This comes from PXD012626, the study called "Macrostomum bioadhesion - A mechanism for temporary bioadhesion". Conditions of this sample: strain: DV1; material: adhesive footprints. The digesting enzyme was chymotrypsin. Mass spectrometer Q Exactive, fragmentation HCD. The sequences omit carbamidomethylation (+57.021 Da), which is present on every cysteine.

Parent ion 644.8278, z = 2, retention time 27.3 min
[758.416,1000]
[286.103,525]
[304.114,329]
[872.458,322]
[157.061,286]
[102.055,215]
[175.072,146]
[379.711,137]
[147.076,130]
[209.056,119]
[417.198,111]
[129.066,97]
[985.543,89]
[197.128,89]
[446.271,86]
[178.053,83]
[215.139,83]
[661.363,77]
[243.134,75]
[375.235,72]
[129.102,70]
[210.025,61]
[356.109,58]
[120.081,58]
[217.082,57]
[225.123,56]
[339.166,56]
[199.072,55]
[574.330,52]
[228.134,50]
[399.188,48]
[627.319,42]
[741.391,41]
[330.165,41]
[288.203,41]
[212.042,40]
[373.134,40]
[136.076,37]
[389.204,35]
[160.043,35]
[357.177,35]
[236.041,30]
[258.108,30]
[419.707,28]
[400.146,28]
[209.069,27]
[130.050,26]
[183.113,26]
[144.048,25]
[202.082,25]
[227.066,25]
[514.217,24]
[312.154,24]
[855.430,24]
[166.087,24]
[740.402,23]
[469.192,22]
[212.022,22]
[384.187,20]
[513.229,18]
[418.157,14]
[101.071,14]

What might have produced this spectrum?
SSELNPSQASRL (0.99)

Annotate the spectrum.
  101.071 immonium Q
  102.055 immonium E
  147.076 a2
  157.061 b2-18
  175.072 b2
  199.072 int SE-18
  215.139 int EL-28
  217.082 int SE
  225.123 int EL-18
  228.134 int LN
  243.134 int EL
  286.103 b3-18
  288.203 y2
  304.114 b3
  312.154 int SEL-18
  330.165 int SEL
  339.166 int ELN-18
  357.177 int ELN
  375.235 y3
  379.711 y7^2
  384.187 int PSQA
  389.204 a4
  399.188 b4-18
  417.198 b4
  446.271 y4
  513.229 b5-18
  514.217 b5-17
  574.330 y5
  627.319 int PSQASR
  661.363 y6
  740.402 y7-18
  741.391 y7-17
  758.416 y7
  855.430 y8-17
  872.458 y8
  985.543 y9

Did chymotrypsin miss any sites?
1 missed, following L4.

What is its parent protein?
VWFD domain-containing protein (A0A1I8GGF5), residues 58 to 69 (not unique: other genes encoding it, 1).